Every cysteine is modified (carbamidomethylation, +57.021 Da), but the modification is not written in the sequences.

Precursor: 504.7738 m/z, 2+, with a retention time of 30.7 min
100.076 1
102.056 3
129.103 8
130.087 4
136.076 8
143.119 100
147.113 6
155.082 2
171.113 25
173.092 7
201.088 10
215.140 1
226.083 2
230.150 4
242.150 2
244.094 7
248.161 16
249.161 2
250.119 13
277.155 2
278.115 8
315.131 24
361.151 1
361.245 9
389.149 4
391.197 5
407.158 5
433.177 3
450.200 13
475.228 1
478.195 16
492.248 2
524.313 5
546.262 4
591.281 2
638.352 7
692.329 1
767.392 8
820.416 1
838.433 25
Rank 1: AVAENYLTK [secure]
Chemical formula: C45H73N11O15 | Monoisotopic mass: 1007.5288 Da | Matched intensity: 93% | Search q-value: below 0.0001 | Order not fixed by the main ion series: A1-V2
Fragment ions:
102.056	imm. E
129.103	y1-H2O
130.087	y1-NH3
136.076	imm. Y
143.119	a2
147.113	y1
171.113	b2
173.092	int. AE-CO
201.088	int. AE
215.140	int. LT
226.083	int. EN-H2O
230.150	y2-H2O
242.150	b3
244.094	int. EN
248.161	y2
249.161	int. YL-CO
250.119	int. NY-CO
277.155	int. YL
278.115	int. NY
315.131	int. AEN
361.245	y3
389.149	int. ENY-H2O
391.197	int. NYL
407.158	int. ENY
478.195	int. AENY
492.248	int. NYLT
524.313	y4
638.352	y5
767.392	y6
820.416	y7-H2O
838.433	y7

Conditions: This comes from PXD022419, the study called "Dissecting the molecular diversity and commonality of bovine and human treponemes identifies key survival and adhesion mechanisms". Conditions of this sample: material: cell pellet. Proteolysis was carried out with trypsin. Acquisition was done on Q Exactive.